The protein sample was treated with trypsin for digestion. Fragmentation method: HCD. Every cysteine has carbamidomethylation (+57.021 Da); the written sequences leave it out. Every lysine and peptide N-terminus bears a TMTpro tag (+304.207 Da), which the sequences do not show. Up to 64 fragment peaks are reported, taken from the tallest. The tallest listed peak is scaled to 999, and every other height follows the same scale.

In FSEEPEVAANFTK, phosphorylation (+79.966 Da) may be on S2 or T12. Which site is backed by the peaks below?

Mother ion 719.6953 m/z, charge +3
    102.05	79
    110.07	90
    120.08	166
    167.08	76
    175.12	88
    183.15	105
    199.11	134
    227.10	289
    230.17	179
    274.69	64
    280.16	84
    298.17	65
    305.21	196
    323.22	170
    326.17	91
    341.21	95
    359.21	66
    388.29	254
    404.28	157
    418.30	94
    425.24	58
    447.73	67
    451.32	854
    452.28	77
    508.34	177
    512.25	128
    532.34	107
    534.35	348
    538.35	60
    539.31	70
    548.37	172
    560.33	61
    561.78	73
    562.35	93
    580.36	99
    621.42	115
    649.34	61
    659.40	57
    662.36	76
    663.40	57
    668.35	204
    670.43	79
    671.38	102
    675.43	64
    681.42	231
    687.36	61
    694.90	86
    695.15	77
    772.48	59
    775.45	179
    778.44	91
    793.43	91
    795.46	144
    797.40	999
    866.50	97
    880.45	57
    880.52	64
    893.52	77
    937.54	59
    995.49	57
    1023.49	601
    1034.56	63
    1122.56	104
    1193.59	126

The ion evidence from b3 at 668.35, b4 at 797.40 and b6 at 1023.49 matches a modified T12 and not a modification on S2. The answer is T12, corresponding to FSEEPEVAANFT[Phospho]K.

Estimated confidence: very strong
Fragment assignments: 451.32 (y1), 452.28 (b1), 539.31 (b2), 668.35 (b3), 797.40 (b4), 1023.49 (b6), 1122.56 (b7), 1193.59 (b8), 534.35 (y2-H3PO4), 681.42 (y3-H3PO4), 341.21 (y3-H3PO4²⁺), 795.46 (y4-H3PO4), 866.50 (y5-H3PO4), 937.54 (y6-H3PO4), 995.49 (a6), 199.11 (internal-EP-CO), 227.10 (internal-EP), 326.17 (internal-PEV), 102.05 (E immonium), 120.08 (F immonium), 305.21 (tag ion)